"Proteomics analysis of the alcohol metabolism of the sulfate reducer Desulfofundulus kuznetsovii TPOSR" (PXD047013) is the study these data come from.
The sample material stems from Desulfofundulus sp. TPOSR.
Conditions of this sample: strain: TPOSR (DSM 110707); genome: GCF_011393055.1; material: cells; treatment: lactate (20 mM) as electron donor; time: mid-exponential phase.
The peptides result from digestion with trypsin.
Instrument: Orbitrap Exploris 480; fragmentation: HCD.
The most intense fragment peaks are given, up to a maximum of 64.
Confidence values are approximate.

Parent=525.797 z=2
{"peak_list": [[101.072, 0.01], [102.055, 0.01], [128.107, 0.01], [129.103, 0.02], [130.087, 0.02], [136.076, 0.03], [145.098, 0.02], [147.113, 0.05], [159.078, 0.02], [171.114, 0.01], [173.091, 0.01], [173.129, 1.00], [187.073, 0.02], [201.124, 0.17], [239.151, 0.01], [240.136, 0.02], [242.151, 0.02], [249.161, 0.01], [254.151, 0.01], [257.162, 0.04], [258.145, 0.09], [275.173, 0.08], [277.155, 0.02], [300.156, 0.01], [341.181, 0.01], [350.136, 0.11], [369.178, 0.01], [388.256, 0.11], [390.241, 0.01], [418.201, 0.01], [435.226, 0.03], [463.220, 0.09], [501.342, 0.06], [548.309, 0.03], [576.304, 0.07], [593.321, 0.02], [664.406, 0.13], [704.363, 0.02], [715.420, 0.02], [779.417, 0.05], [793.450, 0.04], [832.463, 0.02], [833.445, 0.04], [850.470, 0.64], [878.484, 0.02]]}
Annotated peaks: 147.113 is y1, 275.173 is y2, 388.256 is y3, 501.342 is y4, 664.406 is y5, 793.450 is y6, 850.470 is y7, 201.124 is b2, 258.145 is b3, 129.103 is y1-H2O, 130.087 is y1-NH3, 257.162 is y2-H2O, 832.463 is y7-H2O, 833.445 is y7-NH3, 240.136 is b3-H2O, 369.178 is b4-H2O, 173.129 is a2, 159.078 is internal-GE-CO, 171.114 is internal-LG, 187.073 is internal-GE, 242.151 is internal-LQ, 249.161 is internal-YL-CO, 277.155 is internal-YL, 300.156 is internal-LGE, 350.136 is internal-GEY, 390.241 is internal-YLL, 463.220 is internal-LGEY, 101.072 is immonium Q, 102.055 is immonium E, 136.076 is immonium Y
Peptide matches:
1. SLGEYLLQK (prob. 99%)
Mods: none
Molecular formula: C48H79N11O15
Calculated monoisotopic mass: 1049.5757 Da
Explained intensity: 90%
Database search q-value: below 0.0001
Precursor neutral mass: 1049.579 Da
Residues whose order the peaks leave open: S1-L2